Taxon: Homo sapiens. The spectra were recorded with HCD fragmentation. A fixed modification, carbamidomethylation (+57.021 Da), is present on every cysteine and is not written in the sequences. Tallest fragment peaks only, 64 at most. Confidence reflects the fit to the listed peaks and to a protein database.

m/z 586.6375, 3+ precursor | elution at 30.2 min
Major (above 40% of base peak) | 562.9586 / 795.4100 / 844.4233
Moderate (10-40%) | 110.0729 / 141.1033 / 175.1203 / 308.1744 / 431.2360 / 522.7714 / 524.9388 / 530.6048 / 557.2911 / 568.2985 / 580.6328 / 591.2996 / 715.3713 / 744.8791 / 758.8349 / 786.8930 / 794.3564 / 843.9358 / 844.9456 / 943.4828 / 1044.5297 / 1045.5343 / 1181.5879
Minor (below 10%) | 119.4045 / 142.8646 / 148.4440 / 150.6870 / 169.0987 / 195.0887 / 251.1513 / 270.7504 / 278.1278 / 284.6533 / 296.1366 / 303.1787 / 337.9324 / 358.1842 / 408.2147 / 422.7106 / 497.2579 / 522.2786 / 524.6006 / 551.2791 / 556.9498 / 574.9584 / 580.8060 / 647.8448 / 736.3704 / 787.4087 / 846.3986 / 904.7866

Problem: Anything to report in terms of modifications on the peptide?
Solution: None.

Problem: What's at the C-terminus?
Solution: Arginine, symbol R.

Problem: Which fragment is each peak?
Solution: 175.1203 y1; 303.1787 y2; 431.2360 y3; 568.2985 y4; 284.6533 y4^2; 715.3713 y5; 358.1842 y5^2; 844.4233 y6; 422.7106 y6^2; 943.4828 y7; 1044.5297 y8; 522.7714 y8^2; 1181.5879 y9; 591.2996 y9^2; 647.8448 y10^2; 744.8791 y12^2; 795.4100 y13^2; 530.6048 y13^3; 843.9358 y14^2; 562.9586 y14^3; 169.0987 b2; 408.2147 b8^2; 522.2786 b10^2; 551.2791 y4-NH3; 736.3704 y12-NH3^2; 786.8930 y13-NH3^2; 141.1033 a2; 580.6328 precursor-H2O^3; 195.0887 int(GH); 251.1513 int(HL); 278.1278 int(TGH-H2O); 296.1366 int(TGH); 308.1744 int(GHL); 110.0729 imm. H; 1045.5343 y8+i

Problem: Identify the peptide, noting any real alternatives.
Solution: APTGHLHTVEFHQQR (0.99)